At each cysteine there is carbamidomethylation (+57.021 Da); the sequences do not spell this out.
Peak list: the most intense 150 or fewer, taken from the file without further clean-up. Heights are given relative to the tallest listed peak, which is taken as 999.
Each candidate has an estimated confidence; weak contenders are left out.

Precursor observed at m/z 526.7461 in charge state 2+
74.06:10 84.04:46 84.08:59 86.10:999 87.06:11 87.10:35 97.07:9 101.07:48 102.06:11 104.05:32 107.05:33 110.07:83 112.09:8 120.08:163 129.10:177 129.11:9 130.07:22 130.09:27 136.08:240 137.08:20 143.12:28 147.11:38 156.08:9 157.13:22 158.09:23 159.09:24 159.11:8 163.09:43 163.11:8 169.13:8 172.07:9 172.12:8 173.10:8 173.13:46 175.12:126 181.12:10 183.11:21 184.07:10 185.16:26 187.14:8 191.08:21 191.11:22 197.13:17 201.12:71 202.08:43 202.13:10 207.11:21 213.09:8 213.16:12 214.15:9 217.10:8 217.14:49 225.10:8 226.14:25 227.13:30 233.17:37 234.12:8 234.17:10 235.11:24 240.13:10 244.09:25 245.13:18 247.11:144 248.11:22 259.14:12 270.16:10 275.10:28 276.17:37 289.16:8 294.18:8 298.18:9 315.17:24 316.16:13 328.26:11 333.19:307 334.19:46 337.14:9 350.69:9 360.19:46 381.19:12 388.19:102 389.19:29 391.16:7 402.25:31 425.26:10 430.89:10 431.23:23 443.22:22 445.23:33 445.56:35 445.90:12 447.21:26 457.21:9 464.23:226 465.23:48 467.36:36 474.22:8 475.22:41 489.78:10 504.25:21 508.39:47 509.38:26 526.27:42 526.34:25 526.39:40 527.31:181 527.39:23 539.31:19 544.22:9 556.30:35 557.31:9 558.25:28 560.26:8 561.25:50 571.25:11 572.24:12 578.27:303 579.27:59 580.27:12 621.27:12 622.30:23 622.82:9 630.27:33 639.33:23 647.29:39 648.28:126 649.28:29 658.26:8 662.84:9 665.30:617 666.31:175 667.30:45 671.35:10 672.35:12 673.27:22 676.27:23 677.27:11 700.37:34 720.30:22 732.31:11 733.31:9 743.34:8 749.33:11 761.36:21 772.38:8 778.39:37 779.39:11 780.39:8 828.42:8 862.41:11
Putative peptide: [Gln->pyro-Glu]-QYLSNMGTR, 99%
Modifications: cyclisation to pyroglutamate on the N-terminus; Chemical formula: C44H69N13O15S; Calculated mass: 1051.4757 Da; Precursor error: +1.9 ppm; Intensity explained: 65%; Cleavages seen: 7 of 8; Species: Homo sapiens; Precursor neutral mass: 1051.478 Da
Peak assignments:
74.06 Imm-T
84.04 a1
86.10 Imm-L/I
87.06 Imm-N
87.10 Imm-L/I isotope
101.07 Imm-Q
104.05 Imm-M
112.09 Imm-R-NH3
136.08 Imm-Y
137.08 Imm-Y isotope
158.09 y1-NH3
173.13 internal-LS-CO
175.12 y1
183.11 internal-LS-H2O
184.07 internal-SN-H2O
201.12 internal-LS
202.08 internal-SN
202.13 internal-LS isotope
247.11 a2
248.11 a2 isotope
259.14 y2-NH3
275.10 b2
276.17 y2
316.16 y3-NH3
333.19 y3
334.19 y3 isotope
360.19 a3
381.19 y7-NH3++
388.19 b3
389.19 b3 isotope
447.21 y4-NH3
457.21 b4-H2O
464.23 y4
465.23 y4 isotope
475.22 b4
560.26 y5-H2O
561.25 y5-NH3
571.25 b5-H2O
572.24 b5-NH3
578.27 y5
579.27 y5 isotope
580.27 y5 2nd isotope
647.29 y6-H2O
648.28 y6-NH3
649.28 y6-NH3 isotope
665.30 y6
666.31 y6 isotope
720.30 b6
761.36 y7-NH3
778.39 y7
779.39 y7 isotope

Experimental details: Origin (species): Homo sapiens. Protease used: trypsin. Precursor fragmentation: HCD.